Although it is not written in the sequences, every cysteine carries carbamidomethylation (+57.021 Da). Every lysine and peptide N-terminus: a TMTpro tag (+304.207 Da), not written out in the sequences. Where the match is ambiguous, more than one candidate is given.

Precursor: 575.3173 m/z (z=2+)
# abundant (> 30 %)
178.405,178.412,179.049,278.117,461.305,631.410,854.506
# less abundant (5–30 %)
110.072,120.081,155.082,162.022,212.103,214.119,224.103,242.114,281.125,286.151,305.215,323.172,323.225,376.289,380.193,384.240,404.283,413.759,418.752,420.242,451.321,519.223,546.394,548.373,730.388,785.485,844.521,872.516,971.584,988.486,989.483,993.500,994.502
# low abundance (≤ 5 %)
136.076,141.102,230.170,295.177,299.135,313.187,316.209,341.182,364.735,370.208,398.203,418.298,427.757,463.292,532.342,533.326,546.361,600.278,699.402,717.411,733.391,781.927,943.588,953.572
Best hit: VGIGPGSVC, very strong
Modified residues: only the fixed ones
Chemical formula: C43[13C]7H85N11[15N]2O15S
Calculated mass: 1148.6184 Da
Precursor mass error: +1.4 ppm
Explained intensity: 59%
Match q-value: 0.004
Protein: GMP reductase 2 (GMPR2, Q9P2T1)
Location: 178-186
Protein's organism: Homo sapiens
Precursor neutral mass: 1148.620 Da
Termini: one end was not made by the enzyme
Residues the ladder does not order: I3-G4, P5-G6
Annotation:
155.08,int. GP
179.05,y1
212.10,int. GPG
224.10,int. PGS-H2O
242.11,int. PGS
278.12,y2
299.14,int. GPGS
305.22,tag ion
341.18,int. PGSV
376.29,a1
404.28,b1
461.31,b2
519.22,y5
546.39,a3
631.41,b4
785.49,b6
844.52,a7
854.51,b7-H2O
872.52,b7
943.59,a8
953.57,b8-H2O
971.58,b8

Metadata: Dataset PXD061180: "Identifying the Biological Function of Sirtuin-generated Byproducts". Biological source: Homo sapiens. Recorded for this sample: strain: HCT116; material: cell lysate; extract: soluble fraction after 48-58 °C heat gradient; multiplexed treatments: water control, O-acetyl-ADP-ribose, ADP-ribose, nicotinamide, NAD, AMP (1 mM each). Enzymatic digestion was performed using trypsin. Instrument and fragmentation method: Orbitrap Fusion Lumos, HCD.